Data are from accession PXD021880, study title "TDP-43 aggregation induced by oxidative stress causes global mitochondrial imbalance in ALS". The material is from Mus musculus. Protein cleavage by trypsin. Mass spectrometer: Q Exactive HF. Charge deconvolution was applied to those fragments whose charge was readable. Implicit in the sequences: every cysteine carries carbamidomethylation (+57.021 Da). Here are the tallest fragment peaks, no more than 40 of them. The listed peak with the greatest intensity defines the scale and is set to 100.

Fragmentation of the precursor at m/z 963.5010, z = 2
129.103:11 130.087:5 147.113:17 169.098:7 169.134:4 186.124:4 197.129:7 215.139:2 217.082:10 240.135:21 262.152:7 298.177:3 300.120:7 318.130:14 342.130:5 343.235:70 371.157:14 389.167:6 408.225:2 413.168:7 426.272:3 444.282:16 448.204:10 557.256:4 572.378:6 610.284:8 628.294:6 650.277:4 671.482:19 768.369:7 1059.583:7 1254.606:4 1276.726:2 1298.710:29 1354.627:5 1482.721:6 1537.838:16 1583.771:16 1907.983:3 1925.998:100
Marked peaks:
y1 147.113
y3 343.235
y4 444.282
y5 572.378
y10 1059.583
y13 1298.710
y16 1537.838
b2 217.082
b3 318.130
b4 389.167
b6 557.256
b7 628.294
b15 1354.627
b16 1482.721
b17 1583.771
y1-H2O 129.103
y1-NH3 130.087
y4-H2O 426.272
b3-H2O 300.120
b4-H2O 371.157
b7-H2O 610.284
prec 1925.998
internal AP 169.098
internal PV-CO 169.134
internal PV 197.129
internal APA 240.135
internal TPV 298.177
internal PAAPA 408.225
First choice: SETAPAAPAAPAPAEKTPVK with a sodium ion in place of a proton (+21.982 Da); the site is not settled, probability 90%
Source protein: Histone H1.4 (H1-4, P43274)
Observed mass: 1924.987 Da